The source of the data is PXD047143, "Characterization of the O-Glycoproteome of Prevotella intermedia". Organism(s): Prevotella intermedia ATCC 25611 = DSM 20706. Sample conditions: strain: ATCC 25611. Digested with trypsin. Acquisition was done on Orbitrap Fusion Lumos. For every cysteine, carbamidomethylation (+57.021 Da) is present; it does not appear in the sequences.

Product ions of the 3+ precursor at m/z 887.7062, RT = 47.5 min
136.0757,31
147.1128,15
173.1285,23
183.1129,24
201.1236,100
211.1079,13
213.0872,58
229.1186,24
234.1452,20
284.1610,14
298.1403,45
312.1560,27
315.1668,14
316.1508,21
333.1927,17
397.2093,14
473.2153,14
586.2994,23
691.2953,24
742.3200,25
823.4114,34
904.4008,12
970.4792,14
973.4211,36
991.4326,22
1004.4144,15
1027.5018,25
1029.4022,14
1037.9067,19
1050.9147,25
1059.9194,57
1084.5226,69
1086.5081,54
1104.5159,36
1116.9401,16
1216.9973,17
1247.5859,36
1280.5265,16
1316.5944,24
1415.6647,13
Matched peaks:
mz,ion
147.1128,y1
234.1452,y2
397.2093,y3
742.3200,y6
1004.4144,y8
1280.5265,y10
1059.9194,y18(2+)
1116.9401,y19(2+)
1216.9973,y21(2+)
229.1186,b2
316.1508,b3
1050.9147,y18-H2O(2+)
211.1079,b2-H2O
298.1403,b3-H2O
201.1236,a2
315.1668,int. SLN
136.0757,Imm-Y
Top hit: EVSLNPGESTTIDFEFDNCAYSK + a potassium ion in place of a proton (+37.956 Da) (site open) - 40%